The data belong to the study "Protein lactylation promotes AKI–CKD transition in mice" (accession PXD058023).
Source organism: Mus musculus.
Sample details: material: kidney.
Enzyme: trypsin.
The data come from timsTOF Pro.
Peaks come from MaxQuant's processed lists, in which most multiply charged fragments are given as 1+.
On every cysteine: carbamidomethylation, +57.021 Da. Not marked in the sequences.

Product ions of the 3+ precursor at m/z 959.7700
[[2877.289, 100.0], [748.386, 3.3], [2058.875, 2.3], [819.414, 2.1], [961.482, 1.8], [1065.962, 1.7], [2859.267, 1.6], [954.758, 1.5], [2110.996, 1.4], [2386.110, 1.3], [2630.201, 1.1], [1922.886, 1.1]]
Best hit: SCSGVEFSTSGHAYTDTGK[hydroxyisobutyryl]ASGNLETK (prob. 0.30); else something else (prob. 0.70)
What each peak is: {"y7": 748.386, "y8": 819.414, "y18": 1922.886, "b19": 2058.875, "y20": 2110.996, "y25": 2630.201, "prec": 2877.289}